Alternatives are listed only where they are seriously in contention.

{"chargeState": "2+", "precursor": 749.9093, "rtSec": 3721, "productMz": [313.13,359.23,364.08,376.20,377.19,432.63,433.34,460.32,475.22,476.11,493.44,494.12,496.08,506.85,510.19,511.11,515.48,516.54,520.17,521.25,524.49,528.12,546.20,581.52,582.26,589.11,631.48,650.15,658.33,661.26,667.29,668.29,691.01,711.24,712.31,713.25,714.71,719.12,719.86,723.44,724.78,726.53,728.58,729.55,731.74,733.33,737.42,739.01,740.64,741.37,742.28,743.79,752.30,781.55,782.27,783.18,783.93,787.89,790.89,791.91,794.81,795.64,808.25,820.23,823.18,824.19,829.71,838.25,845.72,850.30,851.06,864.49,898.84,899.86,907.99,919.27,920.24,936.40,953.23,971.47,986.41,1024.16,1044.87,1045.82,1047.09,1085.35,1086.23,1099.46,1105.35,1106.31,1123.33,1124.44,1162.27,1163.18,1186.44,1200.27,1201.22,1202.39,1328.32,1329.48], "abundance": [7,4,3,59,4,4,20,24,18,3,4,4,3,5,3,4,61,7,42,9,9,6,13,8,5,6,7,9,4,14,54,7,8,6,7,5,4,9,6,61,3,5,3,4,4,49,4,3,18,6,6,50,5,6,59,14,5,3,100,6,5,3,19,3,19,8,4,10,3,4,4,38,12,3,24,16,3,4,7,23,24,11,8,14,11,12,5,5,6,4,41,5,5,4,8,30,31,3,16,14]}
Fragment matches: y(1) +K(tmt) = 376.20, y(2) +V = 475.22, y(3) +A = 546.20, y(4) +D = 661.26, y(5) +F = 808.25, y(6) +Y = 971.47, y(7) +Q = 1099.46, y(8) +S = 1186.44, b(3) +AQL = 313.13, b(5) +SQ = 528.12, b(7) +YF = 838.25, b(8) +D = 953.23, b(10) +AV = 1123.33, y(1)-17 = 359.23, b(5)-18 = 510.19, b(5)-17 = 511.11, b(7)-18 = 820.23, b(8)-17 = 936.40, b(10)-18 = 1105.35, prec-18^2+ = 740.64, y(1) 13C = 377.19, y(2) 13C = 476.11, b(10) 13C = 1124.44
Potential peptides: {"AQLSQYFDAVK(tmt)": "confident"}
Modifications: a TMT 6/10/11-plex tag on K11; Chemical formula: C66[13C]4H108N15[15N]O20; Explained intensity: 21%; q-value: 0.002; Protein: WW domain-binding protein 11 (Wbp11, Q923D5); Species: Mus musculus; Residues the ladder does not order: A1-L3

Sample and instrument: Origin (species): Mus musculus. Protease for the digest: trypsin. These are CID spectra. Expect fragment mass errors of up to 0.5 m/z.